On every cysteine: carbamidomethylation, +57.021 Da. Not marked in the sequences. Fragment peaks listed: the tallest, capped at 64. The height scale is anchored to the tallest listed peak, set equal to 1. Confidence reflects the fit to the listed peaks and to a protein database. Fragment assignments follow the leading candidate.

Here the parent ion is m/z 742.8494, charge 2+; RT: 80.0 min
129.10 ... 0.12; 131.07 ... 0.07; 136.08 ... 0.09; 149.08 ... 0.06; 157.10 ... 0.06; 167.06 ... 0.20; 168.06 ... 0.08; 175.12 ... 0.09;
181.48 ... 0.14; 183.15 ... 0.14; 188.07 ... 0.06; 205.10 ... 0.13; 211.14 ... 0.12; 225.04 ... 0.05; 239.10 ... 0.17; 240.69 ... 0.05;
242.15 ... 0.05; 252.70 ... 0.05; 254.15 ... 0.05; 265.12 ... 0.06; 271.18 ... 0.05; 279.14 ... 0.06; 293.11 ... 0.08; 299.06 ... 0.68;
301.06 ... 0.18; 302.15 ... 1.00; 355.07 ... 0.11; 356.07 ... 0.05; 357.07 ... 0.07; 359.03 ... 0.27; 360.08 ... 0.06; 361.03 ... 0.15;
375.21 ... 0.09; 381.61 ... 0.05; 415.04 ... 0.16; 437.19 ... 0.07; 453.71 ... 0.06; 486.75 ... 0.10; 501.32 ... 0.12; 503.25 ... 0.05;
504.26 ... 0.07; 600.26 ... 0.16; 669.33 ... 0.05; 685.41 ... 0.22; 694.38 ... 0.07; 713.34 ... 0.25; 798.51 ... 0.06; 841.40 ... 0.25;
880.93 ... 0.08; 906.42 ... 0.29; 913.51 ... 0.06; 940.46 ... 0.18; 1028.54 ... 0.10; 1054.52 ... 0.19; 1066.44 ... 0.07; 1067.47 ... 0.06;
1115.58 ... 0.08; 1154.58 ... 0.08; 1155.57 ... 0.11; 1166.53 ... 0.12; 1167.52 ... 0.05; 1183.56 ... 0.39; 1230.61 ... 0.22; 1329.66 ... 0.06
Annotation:
y1+	205.10
y2+	302.15
b4+	437.19
b5+	600.26
b6+	713.34
b7+	841.40
b8+	940.46
b9+	1054.52
b10+	1183.56
b10-NH3+	1166.53
a10+	1155.57
imm Y	136.08
Matches:
1. HGNQYIQVNEPW | 99%
Modifications: none
Chemical formula: C67H93N19O20
Bonds covered: 8 of 11
Neutral mass: 1483.684 Da
Order not shown by the fragments: H1-Q4

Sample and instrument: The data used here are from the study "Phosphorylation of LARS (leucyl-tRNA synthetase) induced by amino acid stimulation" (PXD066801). Taxon: Homo sapiens. HEK293T cells transfected with FLAG-LARS; RIPA lysis, anti-FLAG resin pull-down, SDS-PAGE, in-gel trypsin digestion of LARS band, graphite desalting; label-free LC-MS/MS on Orbitrap Eclipse. Recorded for this sample: strain: HEK293T; material: cells; genotype: overexpression of FLAG-tagged LARS; extract: anti-FLAG affinity purification, in-gel digest of LARS band. Peptides were generated by digestion with trypsin. The peptides were measured on Orbitrap Eclipse.